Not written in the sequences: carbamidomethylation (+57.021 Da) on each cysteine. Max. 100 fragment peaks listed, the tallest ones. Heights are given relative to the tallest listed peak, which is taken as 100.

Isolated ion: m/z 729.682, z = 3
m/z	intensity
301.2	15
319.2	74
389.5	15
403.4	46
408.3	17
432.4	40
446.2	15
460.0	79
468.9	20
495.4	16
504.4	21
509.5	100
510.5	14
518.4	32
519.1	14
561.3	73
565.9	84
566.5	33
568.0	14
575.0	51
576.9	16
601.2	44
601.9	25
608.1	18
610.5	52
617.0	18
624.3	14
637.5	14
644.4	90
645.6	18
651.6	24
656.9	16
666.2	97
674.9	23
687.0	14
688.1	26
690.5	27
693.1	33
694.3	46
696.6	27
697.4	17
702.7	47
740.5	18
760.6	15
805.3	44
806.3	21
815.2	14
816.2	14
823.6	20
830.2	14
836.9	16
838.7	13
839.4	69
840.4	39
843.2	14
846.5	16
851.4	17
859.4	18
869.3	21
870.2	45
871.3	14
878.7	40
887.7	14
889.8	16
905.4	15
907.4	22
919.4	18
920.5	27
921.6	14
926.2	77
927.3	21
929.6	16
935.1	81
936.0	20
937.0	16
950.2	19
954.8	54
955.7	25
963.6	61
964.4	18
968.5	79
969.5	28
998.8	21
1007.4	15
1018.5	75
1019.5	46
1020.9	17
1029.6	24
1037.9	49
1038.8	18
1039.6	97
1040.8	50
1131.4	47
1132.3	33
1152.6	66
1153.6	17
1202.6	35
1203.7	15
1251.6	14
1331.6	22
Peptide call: QGENQEHLVIAEMM(+15.99)ELGSR - fairly high; else QGENQEHLVIAEM(+15.99)MELGSR - very low
Too few site-determining ions to place the modification firmly.
Molecular formula: C89H147N27O33S2
Cleavages seen: 10 of 18
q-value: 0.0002
Protein: Fetal and adult testis-expressed transcript protein (FATE1, Q969F0)
Organism: Homo sapiens
Observed mass: 2186.024 Da
Order taken from the database: Q1-L8, S18-R19
Ion assignments, assuming the first:
301.2 → y3-18
319.2 → y3
432.4 → y4
468.9 → b8^2
518.4 → b9^2
561.3 → y5
575.0 → b10^2
576.9 → y10^2
610.5 → b11^2
674.9 → b12^2
740.5 → b13^2
839.4 → y7
840.4 → y7 iso1
878.7 → b15^2
919.4 → b8-17
935.1 → b16^2
963.6 → b17^2
968.5 → y8
969.5 → y8 iso1
1039.6 → y9
1040.8 → y9 iso1
1152.6 → y10
1153.6 → y10 iso1
1251.6 → y11

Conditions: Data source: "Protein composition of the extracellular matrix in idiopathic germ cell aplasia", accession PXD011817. Sample origin: Homo sapiens. Experimental condition: material: testis decellularized extracellular matrix; clinical group: idiopathic non-obstructive azoospermia; extract: urea/thiourea/CHAPS/Zwittergent solubilized ECM proteins, tryptic FASP digest. The proteins underwent trypsin digestion. The measurements were made on LTQ Orbitrap. Fragment m/z values are accurate only to about 0.5.